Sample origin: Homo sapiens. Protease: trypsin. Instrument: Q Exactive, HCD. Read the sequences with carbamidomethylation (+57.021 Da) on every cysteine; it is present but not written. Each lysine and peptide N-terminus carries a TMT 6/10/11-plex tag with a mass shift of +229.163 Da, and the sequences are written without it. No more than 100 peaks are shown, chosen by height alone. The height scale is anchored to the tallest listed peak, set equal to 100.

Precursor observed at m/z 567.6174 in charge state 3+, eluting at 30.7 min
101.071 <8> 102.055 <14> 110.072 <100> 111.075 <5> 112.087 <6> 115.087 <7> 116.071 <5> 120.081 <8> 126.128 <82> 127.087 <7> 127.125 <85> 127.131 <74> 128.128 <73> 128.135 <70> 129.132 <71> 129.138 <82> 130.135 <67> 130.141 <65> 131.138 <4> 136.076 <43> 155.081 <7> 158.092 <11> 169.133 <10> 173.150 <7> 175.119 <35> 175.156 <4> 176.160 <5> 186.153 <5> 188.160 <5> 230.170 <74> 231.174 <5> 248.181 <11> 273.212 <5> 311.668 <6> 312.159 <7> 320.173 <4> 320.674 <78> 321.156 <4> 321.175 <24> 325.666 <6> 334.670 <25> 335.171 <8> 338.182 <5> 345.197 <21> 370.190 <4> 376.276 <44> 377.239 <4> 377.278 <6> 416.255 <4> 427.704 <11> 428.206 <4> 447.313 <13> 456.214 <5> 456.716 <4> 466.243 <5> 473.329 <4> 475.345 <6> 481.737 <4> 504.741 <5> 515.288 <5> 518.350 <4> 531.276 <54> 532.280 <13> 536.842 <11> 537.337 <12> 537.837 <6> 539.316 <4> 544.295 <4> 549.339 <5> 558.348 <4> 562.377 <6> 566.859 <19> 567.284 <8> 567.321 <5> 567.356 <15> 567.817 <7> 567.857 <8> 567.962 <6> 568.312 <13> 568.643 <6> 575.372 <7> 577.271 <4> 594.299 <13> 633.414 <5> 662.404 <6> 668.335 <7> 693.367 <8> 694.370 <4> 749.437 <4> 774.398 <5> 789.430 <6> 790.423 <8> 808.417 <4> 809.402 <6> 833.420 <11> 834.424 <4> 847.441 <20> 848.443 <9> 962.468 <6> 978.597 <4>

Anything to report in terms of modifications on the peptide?
Negative.

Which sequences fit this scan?
WDHADGPVQQYR (confidence 0.99)

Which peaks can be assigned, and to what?
101.071 is imm(Q); 110.072 is imm(H); 111.075 is imm(H) 13C; 112.087 is imm(R-NH3); 126.128 is tag reporter; 127.087 is internal GP-CO; 127.125 is tag reporter; 127.131 is tag reporter; 128.128 is tag reporter; 128.135 is tag reporter; 129.132 is tag reporter; 129.138 is tag reporter; 130.135 is tag reporter; 130.141 is tag reporter; 131.138 is tag reporter; 136.076 is imm(Y); 155.081 is internal GP; 158.092 is y1-NH3; 175.119 is y1; 230.170 is cleaved tag; 231.174 is cleaved tag 13C; 320.173 is y2-H2O; 321.156 is y2-NH3; 325.666 is b3-H2O^2; 334.670 is b3^2; 335.171 is b3^2 13C; 338.182 is y2; 370.190 is b4^2; 427.704 is b5^2; 428.206 is b5^2 13C; 456.214 is b6^2; 456.716 is b6^2 13C; 466.243 is y3; 481.737 is y8^2; 504.741 is b7^2; 531.276 is b2; 532.280 is b2 13C; 577.271 is y4-NH3; 594.299 is y4; 668.335 is b3; 693.367 is y5; 694.370 is y5 13C; 790.423 is y6; 847.441 is y7; 848.443 is y7 13C; 962.468 is y8

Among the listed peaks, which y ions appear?
y1, y2, y3, y4, y5, y6, y7 and y8.